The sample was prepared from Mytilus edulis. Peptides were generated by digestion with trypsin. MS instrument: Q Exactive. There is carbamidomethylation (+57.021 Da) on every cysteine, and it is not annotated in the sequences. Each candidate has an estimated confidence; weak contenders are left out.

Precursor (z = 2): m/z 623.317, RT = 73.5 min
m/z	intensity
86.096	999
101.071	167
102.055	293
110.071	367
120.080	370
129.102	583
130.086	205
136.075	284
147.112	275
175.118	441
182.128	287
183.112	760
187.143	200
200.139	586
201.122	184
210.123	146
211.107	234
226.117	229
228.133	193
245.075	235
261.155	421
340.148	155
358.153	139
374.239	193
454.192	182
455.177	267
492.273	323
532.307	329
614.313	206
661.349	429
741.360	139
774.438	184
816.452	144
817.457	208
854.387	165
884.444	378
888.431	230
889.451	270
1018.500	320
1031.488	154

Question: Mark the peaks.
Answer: imm L/I (86.096); a1 (101.071); imm E (102.055); y1-H2O (129.102); y1-NH3 (130.086); y1 (147.112); a2 (200.139); b2-H2O (210.123); b2-NH3 (211.107); b2 (228.133); int ED (245.075); y2 (261.155); b3-NH3 (340.148); y3 (374.239); b4-H2O (454.192); b4-NH3 (455.177); y5 (532.307); p-H2O 2+ (614.313); y6 (661.349); y7 (774.438); b8-H2O (854.387); y8 (889.451); y9 (1018.500)

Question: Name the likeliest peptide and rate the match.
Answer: QVEDIESALNK
Chance of being right: 99%

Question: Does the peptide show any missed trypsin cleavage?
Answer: Zero.

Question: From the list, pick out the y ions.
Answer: y1, y2, y3, y5, y6, y7, y8 and y9.

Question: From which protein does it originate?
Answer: SWAP70 (MEDL_50662, A0A8S3U3N0), residues 365 to 375 (not unique: other genes encoding it, 1).